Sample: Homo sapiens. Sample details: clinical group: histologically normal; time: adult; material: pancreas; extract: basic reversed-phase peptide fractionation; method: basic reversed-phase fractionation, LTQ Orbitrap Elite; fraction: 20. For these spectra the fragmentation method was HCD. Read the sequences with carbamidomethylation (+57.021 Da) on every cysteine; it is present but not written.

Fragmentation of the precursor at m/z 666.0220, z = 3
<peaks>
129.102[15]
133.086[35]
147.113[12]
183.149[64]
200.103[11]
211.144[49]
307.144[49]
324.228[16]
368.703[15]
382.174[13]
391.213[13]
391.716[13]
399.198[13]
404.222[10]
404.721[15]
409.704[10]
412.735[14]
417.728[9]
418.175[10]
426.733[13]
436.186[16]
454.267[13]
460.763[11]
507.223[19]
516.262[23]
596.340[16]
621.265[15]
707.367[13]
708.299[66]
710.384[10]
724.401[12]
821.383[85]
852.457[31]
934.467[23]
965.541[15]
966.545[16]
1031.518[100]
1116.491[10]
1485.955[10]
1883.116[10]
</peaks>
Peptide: PDKLQQAALPLLSNAECK (high)
Modifications: only the fixed ones
Elemental formula: C86H146N24O28S
Calculated monoisotopic mass: 1995.0459 Da
Matched intensity: 81%
Backbone bonds with an ion: 13 of 17
Measured neutral mass: 1995.044 Da
Order not shown by the fragments: P1-L4
Ion assignments:
<peaks>
129.102[15] y1-H2O+
133.086[35] n/a
147.113[12] y1+
183.149[64] int(LP-CO)
200.103[11] int(QA)
211.144[49] int(LP)
307.144[49] y2+
324.228[16] int(LPL)
368.703[15] n/a
382.174[13] n/a
391.213[13] b7++
391.716[13] b7++ iso1
399.198[13] int(QQAA)
404.222[10] n/a
404.721[15] n/a
409.704[10] n/a
412.735[14] n/a
417.728[9] b8-H2O++
418.175[10] y3-H2O+
426.733[13] b8++
436.186[16] y3+
454.267[13] b4+
460.763[11] n/a
507.223[19] y4+
516.262[23] y9++
596.340[16] int(PLLSNA)
621.265[15] y5+
707.367[13] n/a
708.299[66] y6+
710.384[10] b6+
724.401[12] n/a
821.383[85] y7+
852.457[31] b8+
934.467[23] y8+
965.541[15] b9+
966.545[16] b9+ iso1
1031.518[100] y9+
1116.491[10] n/a
1485.955[10] n/a
1883.116[10] n/a
</peaks>